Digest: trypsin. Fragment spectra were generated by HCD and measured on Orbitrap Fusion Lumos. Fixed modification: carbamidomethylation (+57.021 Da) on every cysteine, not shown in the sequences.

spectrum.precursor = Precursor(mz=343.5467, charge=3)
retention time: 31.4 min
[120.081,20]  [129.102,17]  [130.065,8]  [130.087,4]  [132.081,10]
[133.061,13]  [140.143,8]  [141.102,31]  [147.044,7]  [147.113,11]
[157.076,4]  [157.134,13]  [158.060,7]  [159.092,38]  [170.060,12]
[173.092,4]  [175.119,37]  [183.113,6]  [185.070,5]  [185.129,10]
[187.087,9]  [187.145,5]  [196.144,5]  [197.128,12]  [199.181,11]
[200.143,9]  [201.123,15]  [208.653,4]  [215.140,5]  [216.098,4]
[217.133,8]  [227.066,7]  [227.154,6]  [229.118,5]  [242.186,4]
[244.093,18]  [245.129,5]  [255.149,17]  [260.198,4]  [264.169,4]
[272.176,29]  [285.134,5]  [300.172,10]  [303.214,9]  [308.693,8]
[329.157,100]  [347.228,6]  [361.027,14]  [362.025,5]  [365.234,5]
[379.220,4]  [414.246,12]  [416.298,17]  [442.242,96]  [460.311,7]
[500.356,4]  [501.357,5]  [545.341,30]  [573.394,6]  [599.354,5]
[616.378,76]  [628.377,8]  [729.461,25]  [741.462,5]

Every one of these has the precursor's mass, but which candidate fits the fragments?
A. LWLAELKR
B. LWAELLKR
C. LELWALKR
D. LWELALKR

A, peptide LWLAELKR.

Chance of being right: 0.99
Annotated peaks:
- y5, 616.378
- immonium W, 159.092
- y1, 175.119
- y4, 545.341
- a2, 272.176
- y6, 729.461
- y3, 416.298
- b2, 300.172
- y2, 303.214
- y5^2+, 308.693
- y6^2+, 365.234
- y5-NH3, 599.354
- y4-H2O^2+, 264.169
- y3^2+, 208.653